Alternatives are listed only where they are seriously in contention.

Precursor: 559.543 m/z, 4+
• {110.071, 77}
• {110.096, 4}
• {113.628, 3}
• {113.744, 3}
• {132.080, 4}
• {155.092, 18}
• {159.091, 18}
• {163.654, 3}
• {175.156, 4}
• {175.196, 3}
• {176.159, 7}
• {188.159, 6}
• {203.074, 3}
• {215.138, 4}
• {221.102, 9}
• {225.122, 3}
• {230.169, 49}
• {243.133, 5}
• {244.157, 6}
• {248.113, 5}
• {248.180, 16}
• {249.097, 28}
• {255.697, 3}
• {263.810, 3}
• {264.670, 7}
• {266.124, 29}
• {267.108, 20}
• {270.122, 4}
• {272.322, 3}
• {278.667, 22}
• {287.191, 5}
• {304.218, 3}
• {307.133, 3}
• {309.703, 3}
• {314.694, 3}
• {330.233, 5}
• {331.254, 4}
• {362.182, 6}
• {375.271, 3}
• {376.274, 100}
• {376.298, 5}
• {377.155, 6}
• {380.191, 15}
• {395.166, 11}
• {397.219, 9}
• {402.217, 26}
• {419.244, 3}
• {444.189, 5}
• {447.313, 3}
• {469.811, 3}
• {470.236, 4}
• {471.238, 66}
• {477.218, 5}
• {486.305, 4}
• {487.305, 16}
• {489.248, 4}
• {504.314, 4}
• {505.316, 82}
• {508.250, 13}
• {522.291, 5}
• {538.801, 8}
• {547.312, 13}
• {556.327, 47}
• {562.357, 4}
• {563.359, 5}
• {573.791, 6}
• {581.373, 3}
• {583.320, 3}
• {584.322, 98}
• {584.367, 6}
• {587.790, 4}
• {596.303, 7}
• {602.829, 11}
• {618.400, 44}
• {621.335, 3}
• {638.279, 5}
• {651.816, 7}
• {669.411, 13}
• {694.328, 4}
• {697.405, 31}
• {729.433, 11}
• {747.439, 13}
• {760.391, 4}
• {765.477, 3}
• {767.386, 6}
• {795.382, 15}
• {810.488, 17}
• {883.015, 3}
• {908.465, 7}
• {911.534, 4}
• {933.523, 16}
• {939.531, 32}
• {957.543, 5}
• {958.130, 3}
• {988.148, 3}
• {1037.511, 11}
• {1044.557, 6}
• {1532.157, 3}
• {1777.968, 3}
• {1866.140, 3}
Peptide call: [TMT6plex]-GDS[Phospho]LILEHQWELEK[TMT6plex]
Match confidence: 99%
Lower-ranked matches: none close
Modified residues: a TMT 6/10/11-plex tag on the N-terminus, phosphorylation on S3 and a TMT 6/10/11-plex tag on K14
Molecular formula: C92[13C]8H158N21[15N]2O32P
Calculated monoisotopic mass: 2234.1390 Da
Explained intensity: 73%
Backbone bonds with an ion: 11 of 13
Taxon: Homo sapiens
Observed mass: 2234.143 Da
What each peak is: 376.27 y1; 505.32 y2; 618.40 y3; 309.70 y3²⁺; 747.44 y4; 933.52 y5; 287.19 b1; 402.22 b2; 795.38 b5; 908.47 b6; 1037.51 b7; 587.79 b8²⁺; 651.82 b9²⁺; 487.31 y2-H2O; 244.16 y2-H2O²⁺; 729.43 y4-H2O; 1044.56 y6-NH3; 522.29 y6-H2O²⁺; 471.24 b3-H3PO4; 584.32 b4-H3PO4; 697.41 b5-H3PO4; 810.49 b6-H3PO4; 939.53 b7-H3PO4; 538.80 b8-H3PO4²⁺; 602.83 b9-H3PO4²⁺; 760.39 b11-H3PO4²⁺; 767.39 a5; 215.14 internal LE-CO; 225.12 internal LE-H2O; 243.13 internal LE; 249.10 internal EH-H2O; 266.12 internal HQ; 267.11 internal EH; 362.18 internal LEH-H2O; 377.16 internal EHQ-H2O; 380.19 internal LEH; 395.17 internal EHQ; 444.19 internal QWE; 508.25 internal LEHQ; 110.07 H immonium; 159.09 W immonium; 230.17 whole tag

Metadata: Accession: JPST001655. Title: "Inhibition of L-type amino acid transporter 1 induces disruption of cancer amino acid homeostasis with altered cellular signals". The sample was sourced from Homo sapiens. Experimental condition: material: biliary tract cancer cells; strain: KKU-213; time: 30 min; extract: Fe(III)-IMAC phosphopeptide enrichment. Proteolysis: trypsin. Instrument: Q Exactive.